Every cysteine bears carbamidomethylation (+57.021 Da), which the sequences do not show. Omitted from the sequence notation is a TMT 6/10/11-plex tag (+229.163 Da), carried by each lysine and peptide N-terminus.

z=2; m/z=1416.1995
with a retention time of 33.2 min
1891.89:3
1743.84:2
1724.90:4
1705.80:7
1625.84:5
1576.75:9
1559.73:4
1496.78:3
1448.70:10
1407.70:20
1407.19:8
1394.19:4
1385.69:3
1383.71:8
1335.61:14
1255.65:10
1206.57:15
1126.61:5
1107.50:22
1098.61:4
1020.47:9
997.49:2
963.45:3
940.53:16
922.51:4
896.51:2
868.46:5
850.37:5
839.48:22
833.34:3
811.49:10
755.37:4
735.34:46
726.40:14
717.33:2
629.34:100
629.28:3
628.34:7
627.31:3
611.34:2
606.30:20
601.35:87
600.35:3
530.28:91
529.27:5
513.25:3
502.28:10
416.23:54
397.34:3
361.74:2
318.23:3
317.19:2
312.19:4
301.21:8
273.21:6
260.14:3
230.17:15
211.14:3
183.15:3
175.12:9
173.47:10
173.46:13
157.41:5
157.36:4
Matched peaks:
175.12	y1
317.19	y3
606.30	y6
735.34	y7
850.37	y8
963.45	y9
1020.47	y10
1107.50	y11
1206.57	y12
1335.61	y13
1448.70	y14
1576.75	y15
1705.80	y16
1891.89	y17
301.21	b1
416.23	b2
530.28	b3
629.34	b4
726.40	b5
839.48	b6
940.53	b7
1126.61	b8
1255.65	b9
1383.71	b10
1496.78	b11
1625.84	b12
1724.90	b13
717.33	y7-H2O
833.34	y8-NH3
1559.73	y15-NH3
513.25	b3-NH3
611.34	b4-H2O
922.51	b7-H2O
273.21	a1
502.28	a3
601.35	a4
811.49	a6
1098.61	a8
1407.19	p-H2O 2+
1407.70	p-NH3 2+
183.15	internal PI-CO
211.14	internal PI
312.19	internal PIT
627.31	internal PITWE
755.37	internal PITWEQ
230.17	tag ion
Candidate peptides:
- ADNVPITWEQIEVSGLDEGMTAAR	high, 99%
Calculated mass: 2830.4010 Da; Precursor error: -5.8 ppm; Share of listed intensity explained: 90%; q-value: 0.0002; Species: Chaetomium thermophilum; Neutral mass: 2830.384 Da

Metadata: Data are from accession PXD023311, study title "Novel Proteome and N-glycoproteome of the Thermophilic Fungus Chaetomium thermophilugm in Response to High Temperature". Sample source (organism): Thermochaetoides thermophila. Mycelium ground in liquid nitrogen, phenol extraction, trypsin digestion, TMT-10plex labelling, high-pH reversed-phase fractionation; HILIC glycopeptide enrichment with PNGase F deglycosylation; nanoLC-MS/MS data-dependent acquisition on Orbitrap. Experimental condition: strain: CGMCC 3.17990; material: mycelium; medium: CCM medium; time: 3 days growth; temperature: 30, 50 and 55 °C mixed in one TMT set; fraction: 10. For digestion, trypsin was used. Spectra were acquired by HCD fragmentation; the instrument was Q Exactive Plus.